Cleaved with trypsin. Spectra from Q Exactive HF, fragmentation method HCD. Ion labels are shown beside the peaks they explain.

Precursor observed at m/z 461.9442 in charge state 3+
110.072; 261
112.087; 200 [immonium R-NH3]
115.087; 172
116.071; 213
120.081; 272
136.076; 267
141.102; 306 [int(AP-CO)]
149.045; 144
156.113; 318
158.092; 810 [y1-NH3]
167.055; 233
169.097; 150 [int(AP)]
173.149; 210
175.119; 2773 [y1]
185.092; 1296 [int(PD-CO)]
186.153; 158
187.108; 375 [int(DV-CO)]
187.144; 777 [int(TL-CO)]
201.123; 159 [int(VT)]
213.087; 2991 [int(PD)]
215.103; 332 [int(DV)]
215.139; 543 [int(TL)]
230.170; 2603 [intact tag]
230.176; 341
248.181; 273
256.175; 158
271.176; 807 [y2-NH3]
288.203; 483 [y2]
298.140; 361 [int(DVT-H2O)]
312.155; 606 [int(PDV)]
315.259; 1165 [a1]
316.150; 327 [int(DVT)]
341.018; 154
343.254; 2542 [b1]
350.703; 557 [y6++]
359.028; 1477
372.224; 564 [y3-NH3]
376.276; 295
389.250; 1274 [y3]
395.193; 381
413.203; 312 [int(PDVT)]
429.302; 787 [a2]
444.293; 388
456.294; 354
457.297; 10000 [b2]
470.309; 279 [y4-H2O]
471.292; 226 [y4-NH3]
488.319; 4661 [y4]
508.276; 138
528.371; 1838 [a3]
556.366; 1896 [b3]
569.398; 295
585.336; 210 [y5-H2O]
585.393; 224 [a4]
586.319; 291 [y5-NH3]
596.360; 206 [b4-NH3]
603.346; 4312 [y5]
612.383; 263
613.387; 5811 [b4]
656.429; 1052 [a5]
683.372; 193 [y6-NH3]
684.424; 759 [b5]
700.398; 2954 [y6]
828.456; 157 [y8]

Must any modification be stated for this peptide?
Yes, it bears a TMT 6/10/11-plex tag on the N-terminus.

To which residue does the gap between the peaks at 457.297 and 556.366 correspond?
That is a gap of 99.069, so it matches valine (V) (residue mass 99.068).

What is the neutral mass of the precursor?
The calculation (m/z − 1.00728) × 3 returns 1382.811 Da.

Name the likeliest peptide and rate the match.
[+229.1629]-LNVGAPDVTLR (confident)

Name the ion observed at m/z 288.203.
The ion y2 accounts for m/z 288.203: the last 2 residues (LR), charge 1+.